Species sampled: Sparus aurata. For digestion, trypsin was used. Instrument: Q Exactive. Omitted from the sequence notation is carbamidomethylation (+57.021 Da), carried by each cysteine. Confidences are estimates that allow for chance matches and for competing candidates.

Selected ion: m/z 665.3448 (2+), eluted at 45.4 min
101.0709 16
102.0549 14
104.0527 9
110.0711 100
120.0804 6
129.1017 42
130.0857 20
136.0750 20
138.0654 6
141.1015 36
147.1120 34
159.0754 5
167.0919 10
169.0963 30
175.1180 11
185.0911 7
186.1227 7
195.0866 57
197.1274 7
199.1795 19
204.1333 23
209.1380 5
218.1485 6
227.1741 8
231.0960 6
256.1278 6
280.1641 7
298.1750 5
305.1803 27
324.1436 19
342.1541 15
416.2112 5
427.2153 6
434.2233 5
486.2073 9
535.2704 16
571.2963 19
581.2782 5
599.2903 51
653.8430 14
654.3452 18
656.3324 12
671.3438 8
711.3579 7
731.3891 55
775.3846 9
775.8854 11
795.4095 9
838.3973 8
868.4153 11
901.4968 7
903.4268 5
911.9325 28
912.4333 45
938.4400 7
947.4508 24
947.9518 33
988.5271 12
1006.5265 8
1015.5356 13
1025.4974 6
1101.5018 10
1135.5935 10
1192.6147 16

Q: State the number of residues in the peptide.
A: Number of residues: 13.

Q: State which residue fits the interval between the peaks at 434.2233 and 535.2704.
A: The residue matching the gap of 101.0471 is threonine (T), residue mass 101.0477.

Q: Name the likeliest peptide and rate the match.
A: HGFSGIPVTETGK - 99%

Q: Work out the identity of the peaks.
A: [(102.0549, "Imm-E"), (110.0711, "Imm-H"), (120.0804, "Imm-F"), (129.1017, "y1-H2O"), (130.0857, "y1-NH3"), (147.1120, "y1"), (159.0754, "internal-TG"), (167.0919, "a2"), (186.1227, "y2-H2O"), (195.0866, "b2"), (197.1274, "internal-PV"), (204.1333, "y2"), (231.0960, "internal-TE"), (280.1641, "internal-PVT-H2O"), (298.1750, "internal-PVT"), (305.1803, "y3"), (324.1436, "b3-H2O"), (342.1541, "b3"), (416.2112, "y4-H2O"), (427.2153, "internal-PVTE"), (434.2233, "y4"), (486.2073, "b5"), (535.2704, "y5"), (571.2963, "a6"), (581.2782, "b6-H2O"), (599.2903, "b6"), (656.3324, "prec-H2O²⁺"), (731.3891, "y7"), (795.4095, "b8"), (901.4968, "y9"), (988.5271, "y10"), (1025.4974, "b10"), (1135.5935, "y11"), (1192.6147, "y12")]

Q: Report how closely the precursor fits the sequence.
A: A theoretical m/z of 665.3435 puts the error at +1.9 ppm.

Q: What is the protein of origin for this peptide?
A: Inosine-5'-monophosphate dehydrogenase (impdh1a, A0A671Y864), residues 216 to 228 (not unique: other genes encoding it, 1).